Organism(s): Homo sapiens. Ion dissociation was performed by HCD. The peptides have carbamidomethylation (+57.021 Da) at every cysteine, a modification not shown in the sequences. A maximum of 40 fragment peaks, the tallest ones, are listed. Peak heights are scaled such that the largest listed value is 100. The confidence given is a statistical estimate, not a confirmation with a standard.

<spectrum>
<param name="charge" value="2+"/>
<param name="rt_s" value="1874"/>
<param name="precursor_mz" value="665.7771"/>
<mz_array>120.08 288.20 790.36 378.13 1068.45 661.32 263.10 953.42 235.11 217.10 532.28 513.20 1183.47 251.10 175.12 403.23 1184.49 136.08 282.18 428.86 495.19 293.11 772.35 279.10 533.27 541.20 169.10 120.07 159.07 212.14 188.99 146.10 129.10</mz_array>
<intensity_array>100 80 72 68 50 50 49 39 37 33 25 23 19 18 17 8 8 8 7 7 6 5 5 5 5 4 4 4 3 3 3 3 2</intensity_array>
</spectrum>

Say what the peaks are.
120.08: imm. F | 136.08: imm. Y | 175.12: y1 | 235.11: a2 | 251.10: internal-DY-CO | 263.10: b2 | 279.10: internal-DY | 288.20: y2 | 293.11: internal-YE | 378.13: b3 | 403.23: y3 | 513.20: a4 | 532.28: y4 | 541.20: b4 | 661.32: y5 | 772.35: y6-H2O | 790.36: y6 | 953.42: y7 | 1068.45: y8 | 1183.47: y9

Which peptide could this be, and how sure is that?
FDDYEEEDIR
Confidence: firm